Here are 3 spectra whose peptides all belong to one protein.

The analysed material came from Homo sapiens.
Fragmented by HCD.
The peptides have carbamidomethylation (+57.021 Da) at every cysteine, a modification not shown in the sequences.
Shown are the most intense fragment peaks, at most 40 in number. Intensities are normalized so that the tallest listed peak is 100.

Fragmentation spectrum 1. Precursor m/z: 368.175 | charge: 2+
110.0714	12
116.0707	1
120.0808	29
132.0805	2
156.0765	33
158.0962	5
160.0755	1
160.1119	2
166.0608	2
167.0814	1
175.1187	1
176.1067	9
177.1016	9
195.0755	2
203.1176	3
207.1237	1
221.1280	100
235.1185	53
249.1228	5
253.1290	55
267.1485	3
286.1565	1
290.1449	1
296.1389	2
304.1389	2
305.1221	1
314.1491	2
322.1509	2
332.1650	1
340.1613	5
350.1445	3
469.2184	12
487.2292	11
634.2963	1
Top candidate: TFFSPH
Estimated probability: 0.98
Assignments:
156.0765	y1
253.1290	y2
340.1613	y3
487.2292	y4
634.2963	y5
249.1228	b2
235.1185	y2-H2O
322.1509	y3-H2O
469.2184	y4-H2O
221.1280	a2
110.0714	imm(H)
120.0808	imm(F)

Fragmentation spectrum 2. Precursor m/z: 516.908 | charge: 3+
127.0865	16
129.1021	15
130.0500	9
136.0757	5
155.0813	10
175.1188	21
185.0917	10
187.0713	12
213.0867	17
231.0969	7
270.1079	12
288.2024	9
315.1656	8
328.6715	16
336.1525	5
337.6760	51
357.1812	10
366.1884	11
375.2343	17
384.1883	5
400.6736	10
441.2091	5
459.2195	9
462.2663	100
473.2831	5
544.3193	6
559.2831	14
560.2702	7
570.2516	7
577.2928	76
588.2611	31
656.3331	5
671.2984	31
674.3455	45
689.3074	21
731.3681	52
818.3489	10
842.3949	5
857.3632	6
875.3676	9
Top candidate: KGESGETEGPDSSLR
Estimated probability: 0.99
Assignments:
175.1188	y1
288.2024	y2
375.2343	y3
462.2663	y4
577.2928	y5
674.3455	y6
337.6760	y6++
731.3681	y7
366.1884	y7++
315.1656	b3
459.2195	b5
588.2611	b6
689.3074	b7
818.3489	b8
875.3676	b9
559.2831	y5-H2O
560.2702	y5-NH3
656.3331	y6-H2O
328.6715	y6-H2O++
357.1812	y7-H2O++
842.3949	y8-H2O
384.1883	b4-H2O
441.2091	b5-H2O
570.2516	b6-H2O
671.2984	b7-H2O
336.1525	b7-H2O++
400.6736	b8-H2O++
857.3632	b9-H2O
127.0865	GP-CO internal
155.0813	GP internal
185.0917	PD-CO internal
187.0713	GE internal
213.0867	PD internal
231.0969	ET internal
270.1079	GPD internal

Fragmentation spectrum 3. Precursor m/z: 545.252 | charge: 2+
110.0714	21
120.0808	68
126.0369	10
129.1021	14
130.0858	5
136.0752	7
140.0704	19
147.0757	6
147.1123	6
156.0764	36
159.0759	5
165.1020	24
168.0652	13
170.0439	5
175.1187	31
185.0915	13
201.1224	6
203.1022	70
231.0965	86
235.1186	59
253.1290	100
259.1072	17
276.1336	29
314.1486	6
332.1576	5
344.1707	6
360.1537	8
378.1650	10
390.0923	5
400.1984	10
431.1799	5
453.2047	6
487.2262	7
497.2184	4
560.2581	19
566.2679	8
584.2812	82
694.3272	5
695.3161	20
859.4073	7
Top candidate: TEFQPSFPH
Estimated probability: 0.99
Assignments:
156.0764	y1
253.1290	y2
400.1984	y3
487.2262	y4
584.2812	y5
859.4073	y7
231.0965	b2
378.1650	b3
235.1186	y2-H2O
566.2679	y5-H2O
694.3272	y6-H2O
695.3161	y6-NH3
360.1537	b3-H2O
203.1022	a2
185.0915	PS internal
276.1336	FQ internal
314.1486	PSF-H2O internal
332.1576	PSF internal
110.0714	imm(H)
120.0808	imm(F)

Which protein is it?
Zinc finger protein 169 (ZNF169, Q14929).

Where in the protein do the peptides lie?
TEFQPSFPH (89-97), KGESGETEGPDSSLR (140-154), TFFSPH (163-168).

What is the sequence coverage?
30/603 residues (5%).